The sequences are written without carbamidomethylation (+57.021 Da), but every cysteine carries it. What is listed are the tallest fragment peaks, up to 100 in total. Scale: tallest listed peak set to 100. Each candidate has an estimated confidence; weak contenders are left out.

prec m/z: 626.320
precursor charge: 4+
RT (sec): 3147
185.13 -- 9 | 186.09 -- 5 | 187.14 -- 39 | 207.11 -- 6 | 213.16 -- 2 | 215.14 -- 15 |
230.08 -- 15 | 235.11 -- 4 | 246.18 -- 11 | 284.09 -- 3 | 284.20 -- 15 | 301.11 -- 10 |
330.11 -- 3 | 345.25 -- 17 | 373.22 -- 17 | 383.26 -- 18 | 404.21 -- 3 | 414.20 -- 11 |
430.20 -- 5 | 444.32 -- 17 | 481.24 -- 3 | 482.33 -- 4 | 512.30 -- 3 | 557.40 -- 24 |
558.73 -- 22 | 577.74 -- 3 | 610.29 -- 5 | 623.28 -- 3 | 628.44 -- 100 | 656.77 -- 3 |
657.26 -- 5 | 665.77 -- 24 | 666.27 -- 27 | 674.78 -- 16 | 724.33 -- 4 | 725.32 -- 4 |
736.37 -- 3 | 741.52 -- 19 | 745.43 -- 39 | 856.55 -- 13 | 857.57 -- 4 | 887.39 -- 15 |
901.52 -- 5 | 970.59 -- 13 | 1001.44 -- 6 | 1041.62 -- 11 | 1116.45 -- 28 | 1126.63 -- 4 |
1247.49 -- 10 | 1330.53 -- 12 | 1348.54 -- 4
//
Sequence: TIEHENYNDMTLANDIALVVVK [99%]
Modifications: none | Calculated monoisotopic mass: 2501.2472 Da | Explained intensity: 82% | Bonds covered: 18 of 21 | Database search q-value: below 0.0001 | Species: Nezara viridula | Observed mass: 2501.251 Da
Assigned peaks:
- y2, 246.18
- y3, 345.25
- y4, 444.32
- y5, 557.40
- y6, 628.44
- y7, 741.52
- y8, 856.55
- y9, 970.59
- y10, 1041.62
- b2, 215.14
- b4, 481.24
- b5, 610.29
- b6, 724.33
- b7, 887.39
- b8, 1001.44
- b9, 1116.45
- b9++, 558.73
- b10, 1247.49
- b11, 1348.54
- b11++, 674.78
- b11-H2O, 1330.53
- b11-H2O++, 665.77
- b11-NH3++, 666.27
- a2, 187.14
- int LA, 185.13
- int AN, 186.09
- int LV, 213.16
- int ND, 230.08
- int ALV, 284.20
- int AND, 301.11
- int ALVV, 383.26
- int LAND, 414.20

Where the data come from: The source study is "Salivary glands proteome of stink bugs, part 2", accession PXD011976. Source organism: Nezara viridula. Sample details: material: salivary glands; sex and stage: mature female; extract: soluble protein extract, trypsin digest. The protease used was trypsin. Source instrument: Q Exactive Plus.